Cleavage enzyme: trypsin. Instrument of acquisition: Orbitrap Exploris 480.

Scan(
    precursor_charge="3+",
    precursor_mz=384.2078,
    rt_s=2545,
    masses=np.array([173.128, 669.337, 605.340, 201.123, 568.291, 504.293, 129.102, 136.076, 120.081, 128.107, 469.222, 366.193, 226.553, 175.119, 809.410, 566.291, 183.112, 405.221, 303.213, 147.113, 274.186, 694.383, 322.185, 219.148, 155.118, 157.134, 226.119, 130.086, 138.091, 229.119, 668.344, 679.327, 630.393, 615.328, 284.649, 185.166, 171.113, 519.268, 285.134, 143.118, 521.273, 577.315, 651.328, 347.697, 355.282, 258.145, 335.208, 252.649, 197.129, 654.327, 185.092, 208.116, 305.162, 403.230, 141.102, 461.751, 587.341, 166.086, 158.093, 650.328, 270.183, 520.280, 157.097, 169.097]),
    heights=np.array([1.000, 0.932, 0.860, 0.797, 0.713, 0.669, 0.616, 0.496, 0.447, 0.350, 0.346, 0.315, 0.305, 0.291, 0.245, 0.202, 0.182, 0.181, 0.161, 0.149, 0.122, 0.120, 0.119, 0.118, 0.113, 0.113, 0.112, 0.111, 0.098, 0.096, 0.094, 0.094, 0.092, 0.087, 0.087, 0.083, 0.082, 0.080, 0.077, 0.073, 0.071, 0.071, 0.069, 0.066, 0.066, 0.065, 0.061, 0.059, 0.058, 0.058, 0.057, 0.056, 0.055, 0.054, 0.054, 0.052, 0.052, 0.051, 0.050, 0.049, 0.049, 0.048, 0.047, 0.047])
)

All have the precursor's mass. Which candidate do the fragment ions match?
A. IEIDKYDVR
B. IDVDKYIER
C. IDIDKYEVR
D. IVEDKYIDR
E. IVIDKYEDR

Select C (IDIDKYEVR).

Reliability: 0.99
Annotation: {"136.076": "imm Y", "158.093": "y1-NH3", "175.119": "y1", "201.123": "a2", "229.119": "b2", "274.186": "y2", "284.649": "b5-NH3^2+", "347.697": "y5^2+", "403.230": "y3", "461.751": "y7^2+", "519.268": "y8^2+", "566.291": "y4", "568.291": "b5-NH3", "694.383": "y5", "809.410": "y6"}